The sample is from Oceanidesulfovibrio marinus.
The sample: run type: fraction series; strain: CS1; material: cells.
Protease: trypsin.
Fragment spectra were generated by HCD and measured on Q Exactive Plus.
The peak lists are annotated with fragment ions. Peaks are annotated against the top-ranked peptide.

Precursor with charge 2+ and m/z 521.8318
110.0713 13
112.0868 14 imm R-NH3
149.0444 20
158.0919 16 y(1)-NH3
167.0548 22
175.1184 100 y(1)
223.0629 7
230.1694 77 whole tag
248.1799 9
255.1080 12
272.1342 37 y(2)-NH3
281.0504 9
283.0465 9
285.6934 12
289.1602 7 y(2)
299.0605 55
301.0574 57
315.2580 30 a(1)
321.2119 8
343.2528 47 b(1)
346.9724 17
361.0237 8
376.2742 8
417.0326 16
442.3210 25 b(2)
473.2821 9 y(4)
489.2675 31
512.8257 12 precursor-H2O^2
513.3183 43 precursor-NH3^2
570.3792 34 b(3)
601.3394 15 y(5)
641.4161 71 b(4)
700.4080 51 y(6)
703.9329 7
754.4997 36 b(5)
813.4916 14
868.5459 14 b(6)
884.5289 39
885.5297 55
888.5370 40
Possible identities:
* (tmt)-IVQAINR - very high, 99%
Theoretical neutral mass: 1041.6498 Da
Error: -0.7 ppm
Explained intensity: 58%
Bonds covered: 6 of 6
Protein: Histone deacetylase (DQK91_07335, A0A6P1ZJ03)
Taxon: Oceanidesulfovibrio marinus
Residues the ladder does not order: none